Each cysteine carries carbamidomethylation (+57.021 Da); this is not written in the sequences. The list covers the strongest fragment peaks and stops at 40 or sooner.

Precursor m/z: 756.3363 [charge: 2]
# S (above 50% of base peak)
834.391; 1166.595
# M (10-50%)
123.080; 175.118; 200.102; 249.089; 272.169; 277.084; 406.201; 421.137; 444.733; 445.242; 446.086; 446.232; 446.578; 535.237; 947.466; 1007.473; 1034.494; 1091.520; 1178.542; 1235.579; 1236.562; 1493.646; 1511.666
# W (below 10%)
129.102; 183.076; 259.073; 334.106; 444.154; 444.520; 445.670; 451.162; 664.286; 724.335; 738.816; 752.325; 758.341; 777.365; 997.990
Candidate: M[Oxidation]EGSGSLGLEESGSR
Est. probability: 0.99
Modified residues: oxidation on M1 | Formula: C58H98N18O27S | Calculated mass: 1510.6570 Da | Observed mass: 1510.658 Da | Residues whose order the peaks leave open: M1-E2, S12-S14
Marked peaks: 175.118 y1 +R; 406.201 y4 +SGS; 535.237 y5 +E; 664.286 y6 +E; 777.365 y7 +L; 834.391 y8 +G; 947.466 y9 +L; 1034.494 y10 +S; 1091.520 y11 +G; 1178.542 y12 +S; 1235.579 y13 +G; 277.084 b2 +M[Oxidation]E; 334.106 b3 +G; 421.137 b4 +S; 259.073 b2-H2O; 249.089 a2; 724.335 prec-CH4SO++

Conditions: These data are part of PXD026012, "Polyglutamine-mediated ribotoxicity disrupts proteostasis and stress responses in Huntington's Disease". The study's record names Homo sapiens and Mus musculus. Experimental condition: method: HCD, Orbitrap MS/MS peak list (MaxQuant). The digest was prepared with trypsin. Fragment m/z values are singly charged equivalents where a charge could be assigned, and as recorded otherwise.